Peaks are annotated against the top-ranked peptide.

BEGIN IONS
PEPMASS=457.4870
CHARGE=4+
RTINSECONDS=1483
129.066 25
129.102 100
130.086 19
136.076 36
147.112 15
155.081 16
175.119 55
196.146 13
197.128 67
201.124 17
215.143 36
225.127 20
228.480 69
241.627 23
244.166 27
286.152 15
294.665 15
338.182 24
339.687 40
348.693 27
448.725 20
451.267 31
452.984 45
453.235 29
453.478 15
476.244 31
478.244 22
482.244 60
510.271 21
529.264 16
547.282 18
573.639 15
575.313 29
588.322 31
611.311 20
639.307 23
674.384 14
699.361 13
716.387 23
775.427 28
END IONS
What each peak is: 175.119: y1+, 338.182: y2+, 451.267: y3+, 588.322: y4+, 294.665: y4++, 716.387: y5+, 529.264: y12+++, 286.152: y4-NH3++, 699.361: y5-NH3+, 478.244: y7-NH3++, 225.127: b2-NH3+, 510.271: b4-NH3+, 639.307: b5-NH3+, 547.282: b9-H2O++, 611.311: b10-H2O++, 452.984: p-H2O++++, 453.235: p-NH3++++, 136.076: imm Y
Likeliest peptide: QIEREAQQQQHLYR (high)
Chemical formula: C77H123N27O25
Calculated mass: 1825.9183 Da
Mass error: +0.3 ppm
Protein's organism: Homo sapiens
Order taken from the database: Q1-I2, E3-Q9

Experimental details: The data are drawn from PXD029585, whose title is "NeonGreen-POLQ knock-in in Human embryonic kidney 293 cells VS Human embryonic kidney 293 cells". Sample: Homo sapiens. The sample: strain: HEK-293T; material: nuclear extract; extract: mNeonGreen-Trap immunoprecipitation. Digestion was done with trypsin. Spectra were acquired by HCD fragmentation; the instrument was Orbitrap Exploris 480.